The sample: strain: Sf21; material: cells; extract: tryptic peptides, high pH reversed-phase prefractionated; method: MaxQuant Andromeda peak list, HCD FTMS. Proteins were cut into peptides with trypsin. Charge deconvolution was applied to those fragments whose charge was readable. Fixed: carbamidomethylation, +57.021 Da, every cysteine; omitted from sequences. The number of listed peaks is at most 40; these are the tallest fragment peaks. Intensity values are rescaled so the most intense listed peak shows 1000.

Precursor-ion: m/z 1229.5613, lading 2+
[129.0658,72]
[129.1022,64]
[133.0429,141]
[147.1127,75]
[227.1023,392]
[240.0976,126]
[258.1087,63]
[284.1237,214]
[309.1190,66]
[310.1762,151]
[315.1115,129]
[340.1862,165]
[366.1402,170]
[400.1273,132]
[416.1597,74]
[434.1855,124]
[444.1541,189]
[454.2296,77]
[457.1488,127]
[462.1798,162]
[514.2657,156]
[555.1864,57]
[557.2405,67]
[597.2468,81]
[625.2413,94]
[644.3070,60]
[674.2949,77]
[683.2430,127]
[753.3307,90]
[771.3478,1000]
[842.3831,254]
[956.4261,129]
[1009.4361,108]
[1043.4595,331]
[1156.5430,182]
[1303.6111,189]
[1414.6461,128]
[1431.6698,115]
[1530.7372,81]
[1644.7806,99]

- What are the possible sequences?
  EQCGPELNVQFLSNAPCGFYK
Probability correct: 0.99
Competing matches: none in contention

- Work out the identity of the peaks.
    129.1022 y1-18
  133.0429 imm C(cam)
  147.1127 y1
  227.1023 int(PE)
  240.0976 b2-18
  258.1087 b2
  284.1237 int(GPE)
  310.1762 y2
  315.1115 int(CGP)
  340.1862 int(PEL)
  400.1273 b3-18
  444.1541 int(CGPE)
  454.2296 int(PELN)
  457.1488 b4-18
  462.1798 int(PCGF)
  514.2657 y4
  555.1864 b5-17
  625.2413 int(PCGFY)
  674.2949 y5
  683.2430 b6-18
  771.3478 y6
  842.3831 y7
  956.4261 y8
  1009.4361 b9-18
  1043.4595 y9
  1156.5430 y10
  1303.6111 y11
  1414.6461 y12-17
  1431.6698 y12
  1530.7372 y13
  1644.7806 y14

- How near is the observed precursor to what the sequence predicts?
  Computed m/z 1229.5619, giving -0.5 ppm error.

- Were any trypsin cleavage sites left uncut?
  None were missed.